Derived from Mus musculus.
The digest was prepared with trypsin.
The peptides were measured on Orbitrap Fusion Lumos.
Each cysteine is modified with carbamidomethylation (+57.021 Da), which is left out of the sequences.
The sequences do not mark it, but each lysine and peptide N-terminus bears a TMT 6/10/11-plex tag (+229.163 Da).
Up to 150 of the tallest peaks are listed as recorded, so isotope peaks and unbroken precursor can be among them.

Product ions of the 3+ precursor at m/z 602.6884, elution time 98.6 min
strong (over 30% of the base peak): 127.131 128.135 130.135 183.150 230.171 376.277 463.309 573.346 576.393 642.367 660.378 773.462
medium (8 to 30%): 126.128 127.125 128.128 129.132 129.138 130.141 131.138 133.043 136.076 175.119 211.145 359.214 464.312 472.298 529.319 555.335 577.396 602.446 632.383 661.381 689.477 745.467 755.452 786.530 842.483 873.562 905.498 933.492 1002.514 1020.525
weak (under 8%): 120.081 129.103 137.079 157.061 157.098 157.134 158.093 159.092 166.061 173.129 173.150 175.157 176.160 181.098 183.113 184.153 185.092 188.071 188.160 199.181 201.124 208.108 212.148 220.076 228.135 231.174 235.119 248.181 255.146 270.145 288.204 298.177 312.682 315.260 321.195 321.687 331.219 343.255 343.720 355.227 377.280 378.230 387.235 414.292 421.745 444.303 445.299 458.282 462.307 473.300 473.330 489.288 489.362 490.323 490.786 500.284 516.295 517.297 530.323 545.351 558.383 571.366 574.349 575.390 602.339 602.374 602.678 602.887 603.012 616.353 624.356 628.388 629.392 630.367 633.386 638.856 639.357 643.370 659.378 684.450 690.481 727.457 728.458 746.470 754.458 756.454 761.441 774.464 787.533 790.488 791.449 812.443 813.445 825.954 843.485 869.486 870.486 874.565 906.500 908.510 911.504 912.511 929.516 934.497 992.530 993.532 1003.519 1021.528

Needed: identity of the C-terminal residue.
Lysine [K].

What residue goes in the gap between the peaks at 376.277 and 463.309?
The peaks are 87.032 apart, matching serine (S) with residue mass 87.032.

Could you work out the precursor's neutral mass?
1805.043 Da, where the mass equals 3 times (m/z − 1.00728).

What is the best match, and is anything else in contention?
ELTSICSPIISK
Conf.: almost certain
Close rivals: none

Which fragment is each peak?
* 376.277 = y1
* 463.309 = y2
* 576.393 = y3
* 689.477 = y4
* 786.530 = y5
* 873.562 = y6
* 517.297 = y7++
* 359.214 = b1
* 472.298 = b2
* 573.346 = b3
* 660.378 = b4
* 773.462 = b5
* 933.492 = b6
* 1020.525 = b7
* 445.299 = y2-H2O
* 558.383 = y3-H2O
* 555.335 = b3-H2O
* 642.367 = b4-H2O
* 755.452 = b5-H2O
* 1002.514 = b7-H2O
* 331.219 = a1
* 444.303 = a2
* 545.351 = a3
* 632.383 = a4
* 745.467 = a5
* 905.498 = a6
* 992.530 = a7
* 157.098 = int SP-CO
* 173.129 = int SI-CO
* 183.113 = int SI-H2O
* 183.150 = int PI-CO
* 185.092 = int SP
* 201.124 = int SI
* 211.145 = int PI
* 298.177 = int SPI
* 133.043 = Imm-C(cam)
* 230.171 = whole tag
* 126.128 = reporter
* 127.125 = reporter
* 127.131 = reporter
* 128.128 = reporter
* 128.135 = reporter
* 129.132 = reporter
* 129.138 = reporter
* 130.135 = reporter
* 130.141 = reporter
* 131.138 = reporter
* 184.153 = int PI-CO isotope
* 212.148 = int PI isotope
* 231.174 = whole tag isotope
* 377.280 = y1 isotope
* 464.312 = y2 isotope
* 473.300 = b2 isotope
* 574.349 = b3 isotope
* 577.396 = y3 isotope
* 633.386 = a4 isotope
* 643.370 = b4-H2O isotope
* 661.381 = b4 isotope
* 690.481 = y4 isotope
* 746.470 = a5 isotope
* 756.454 = b5-H2O isotope
* 774.464 = b5 isotope
* 787.533 = y5 isotope
* 874.565 = y6 isotope
* 906.500 = a6 isotope
* 934.497 = b6 isotope
* 993.532 = a7 isotope
* 1003.519 = b7-H2O isotope
* 1021.528 = b7 isotope

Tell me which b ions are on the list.
b1, b2, b3, b4, b5, b6 and b7.